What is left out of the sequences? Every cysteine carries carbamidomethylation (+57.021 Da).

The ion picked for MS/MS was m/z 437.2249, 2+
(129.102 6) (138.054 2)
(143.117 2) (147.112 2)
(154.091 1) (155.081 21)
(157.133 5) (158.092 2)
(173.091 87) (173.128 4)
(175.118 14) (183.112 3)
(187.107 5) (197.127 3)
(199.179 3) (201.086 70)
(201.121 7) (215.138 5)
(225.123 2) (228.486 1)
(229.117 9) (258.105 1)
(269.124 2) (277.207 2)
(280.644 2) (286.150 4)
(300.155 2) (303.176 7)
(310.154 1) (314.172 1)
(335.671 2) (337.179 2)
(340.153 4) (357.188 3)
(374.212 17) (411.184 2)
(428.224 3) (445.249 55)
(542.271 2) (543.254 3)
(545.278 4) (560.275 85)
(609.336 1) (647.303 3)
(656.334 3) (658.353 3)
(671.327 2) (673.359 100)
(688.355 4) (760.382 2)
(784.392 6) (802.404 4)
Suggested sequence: AELDAAQR (confidence 99%)
Modifications: none; Chemical formula: C35H60N12O14; Theoretical neutral mass: 872.4352 Da; Bonds covered: 7 of 7; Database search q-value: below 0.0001; Protein match: ATP synthase subunit delta, mitochondrial (F58F12.1, Q09544); Protein positions: 125-132; Neutral mass: 872.435 Da; Order not shown by the fragments: none
Assignments:
  673.359 y6
  173.091 a2
  560.275 y5
  201.086 b2
  445.249 y4
  374.212 y3
  175.118 y1
  229.117 int LD
  201.121 int LD-28
  303.176 y2
  784.392 y7-18
  802.404 y7
  286.150 y2-17
  543.254 y5-17
  357.188 y3-17
  656.334 y6-17
  337.179 y6^2
  411.184 b4-18
  280.644 y5^2
  300.155 int LDA
  158.092 y1-17
  314.172 b3
  258.105 int DAA

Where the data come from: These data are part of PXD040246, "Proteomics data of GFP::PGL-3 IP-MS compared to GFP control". Biological source: Caenorhabditis elegans. Peptides were produced with trypsin as the protease. Mass spectrometer: Orbitrap Exploris 480. Fragmentation method: HCD.